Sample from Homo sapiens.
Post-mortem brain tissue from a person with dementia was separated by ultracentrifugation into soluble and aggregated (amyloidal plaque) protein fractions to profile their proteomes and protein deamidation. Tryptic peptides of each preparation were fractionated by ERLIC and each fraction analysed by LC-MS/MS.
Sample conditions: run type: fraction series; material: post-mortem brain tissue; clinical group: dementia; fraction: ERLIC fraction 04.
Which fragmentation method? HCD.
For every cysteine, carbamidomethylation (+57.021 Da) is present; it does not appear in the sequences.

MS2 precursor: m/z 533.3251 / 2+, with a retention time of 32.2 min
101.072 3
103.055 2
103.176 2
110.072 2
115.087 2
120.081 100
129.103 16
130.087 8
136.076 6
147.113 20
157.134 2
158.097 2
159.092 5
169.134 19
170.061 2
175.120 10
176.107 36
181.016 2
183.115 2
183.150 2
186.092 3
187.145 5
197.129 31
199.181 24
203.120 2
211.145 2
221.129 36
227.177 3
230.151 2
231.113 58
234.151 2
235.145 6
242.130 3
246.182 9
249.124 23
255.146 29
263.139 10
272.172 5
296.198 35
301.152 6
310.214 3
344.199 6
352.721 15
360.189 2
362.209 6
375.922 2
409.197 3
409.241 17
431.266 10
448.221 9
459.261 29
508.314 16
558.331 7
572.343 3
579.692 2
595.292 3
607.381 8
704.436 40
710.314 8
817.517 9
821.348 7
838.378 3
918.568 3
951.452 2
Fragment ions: 147.113: y1+ +K, 246.182: y2+ +V, 508.314: y4+ +VY, 607.381: y5+ +V, 704.436: y6+ +P, 352.721: y6++, 817.517: y7+ +L, 918.568: y8+ +T, 249.124: b2+ +FT, 362.209: b3+ +L, 459.261: b4+ +P, 558.331: b5+ +V, 129.103: y1-H2O+, 130.087: y1-NH3+, 231.113: b2-H2O+, 344.199: b3-H2O+, 221.129: a2+, 431.266: a4+, 169.134: internal PV-CO, 183.150: internal LP-CO, 197.129: internal PV, 211.145: internal LP, 235.145: internal VY-CO, 263.139: internal VY, 296.198: internal PVV, 310.214: internal LPV, 120.081: imm F, 136.076: imm Y
Possible peptides: {"FTLPVVYVK": "99%"}
Mods: none | Mass error: +8.1 ppm | Protein match: Reticulon-1 (RTN1, Q16799) | Position in protein: 733-741 | Measured neutral mass: 1064.636 Da | Residues the ladder does not order: V6-Y7